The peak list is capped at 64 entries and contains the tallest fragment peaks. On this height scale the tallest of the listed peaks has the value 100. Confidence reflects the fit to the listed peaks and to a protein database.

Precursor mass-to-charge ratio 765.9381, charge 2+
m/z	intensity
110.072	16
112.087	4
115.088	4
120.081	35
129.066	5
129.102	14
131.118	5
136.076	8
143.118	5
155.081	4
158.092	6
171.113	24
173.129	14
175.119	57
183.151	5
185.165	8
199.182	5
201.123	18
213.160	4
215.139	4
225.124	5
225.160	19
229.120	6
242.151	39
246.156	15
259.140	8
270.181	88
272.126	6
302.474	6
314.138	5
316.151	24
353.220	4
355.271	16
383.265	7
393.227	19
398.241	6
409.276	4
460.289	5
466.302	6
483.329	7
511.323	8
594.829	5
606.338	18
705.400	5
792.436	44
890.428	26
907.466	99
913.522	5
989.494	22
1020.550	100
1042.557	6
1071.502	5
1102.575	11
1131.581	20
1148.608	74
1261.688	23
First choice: LGVLQIDSVNVFAR
Confidence: 0.99
Runners-up: none
Chemical formula: C69H115N19O20 | Calculated monoisotopic mass: 1529.8566 Da | Matched intensity: 79% | Backbone bonds with an ion: 11 of 13 | Observed mass: 1529.862 Da
Peak annotations: 112.087 (R-NH3 immonium), 120.081 (F immonium), 143.118 (a2), 158.092 (y1-NH3), 171.113 (b2), 175.119 (y1), 185.165 (int. VL-CO), 201.123 (int. ID-CO), 213.160 (int. VL), 229.120 (int. ID), 242.151 (int. LQ), 246.156 (y2), 270.181 (b3), 316.151 (int. IDS), 355.271 (a4), 383.265 (b4), 393.227 (y3), 398.241 (int. GVLQ), 483.329 (a5), 511.323 (b5), 606.338 (y5), 705.400 (y6), 792.436 (y7), 890.428 (y8-NH3), 907.466 (y8), 1020.550 (y9), 1131.581 (y10-NH3), 1148.608 (y10), 1261.688 (y11)

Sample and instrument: Species of origin: Microbacterium sp. Experimental condition: strain: HG3. The proteins were cleaved with trypsin. Tandem mass spectra were obtained on Q Exactive HF.